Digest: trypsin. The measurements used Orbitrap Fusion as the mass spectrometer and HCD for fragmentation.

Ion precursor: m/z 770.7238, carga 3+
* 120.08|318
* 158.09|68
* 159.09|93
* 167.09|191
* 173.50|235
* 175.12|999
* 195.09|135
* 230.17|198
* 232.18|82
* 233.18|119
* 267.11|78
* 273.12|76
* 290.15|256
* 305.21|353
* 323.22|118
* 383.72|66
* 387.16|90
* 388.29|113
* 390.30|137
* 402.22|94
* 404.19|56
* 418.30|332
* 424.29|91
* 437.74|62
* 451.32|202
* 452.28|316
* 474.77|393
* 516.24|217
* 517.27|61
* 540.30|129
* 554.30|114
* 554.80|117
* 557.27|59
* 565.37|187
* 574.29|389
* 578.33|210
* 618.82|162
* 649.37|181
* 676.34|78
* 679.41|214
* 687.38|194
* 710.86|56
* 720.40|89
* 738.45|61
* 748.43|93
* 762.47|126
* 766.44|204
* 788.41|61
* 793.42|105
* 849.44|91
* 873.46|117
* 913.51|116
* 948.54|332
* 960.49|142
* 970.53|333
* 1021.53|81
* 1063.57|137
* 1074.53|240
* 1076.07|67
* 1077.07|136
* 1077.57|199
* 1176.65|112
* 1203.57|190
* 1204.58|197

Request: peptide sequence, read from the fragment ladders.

The 3+ precursor ion, m/z 770.7238, has neutral mass 2309.150 Da.

With water plus a proton (19.018) as the starting point, the y ladder from the C-terminus reads:
y1 175.12: +156.10 = R
y2 290.15: +115.03 = D
y3 404.19: +114.04 = N
y4 517.27: +113.08 = L/I
y5 574.29: +57.02 = G
y6 687.38: +113.09 = L/I
y7 873.46: +186.08 = W
y8 960.49: +87.03 = S
y9 1074.53: +114.04 = N
y10 1203.57: +129.04 = E
Final y -> MH+: 1106.59 = a gap (residues unknown)

Series: b; read from: N-terminus; start: a proton (1.007):
b1 452.28: +451.27 = F with the terminal +304.21
b2 565.37: +113.09 = L/I
b3 679.41: +114.04 = N
b4 766.44: +87.03 = S
b5 913.51: +147.07 = F
b6 970.53: +57.02 = G

From b 970.53, y 1203.57 and the neutral mass: 137.06 = H

For the matched peptide, [TMTpro]-FINSFGHENSWIGLNDR, the calculated mass is 2309.151 Da. These steps cannot tell L from I.

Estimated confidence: secure
Identified fragments: 175.12 y1, 574.29 y5, 305.21 cleaved tag, 970.53 b6, 120.08 immonium F, 452.28 b1, 290.15 y2, 1074.53 y9, 679.41 b3, 766.44 b4, 1204.58 y10 M+1, 687.38 y6, 167.09 internal GH-CO, 1203.57 y10, 565.37 b2, 618.82 b8^2, 960.49 y8, 195.09 internal GH, 554.80 b7^2 M+1, 873.46 y7, 913.51 b5, 554.30 b7^2, 748.43 b4-H2O, 159.09 immonium W, 424.29 a1, 387.16 y3-NH3, 267.11 internal HE, 273.12 y2-NH3, 158.09 y1-NH3, 738.45 a4, 517.27 y4, 557.27 y5-NH3, 404.19 y3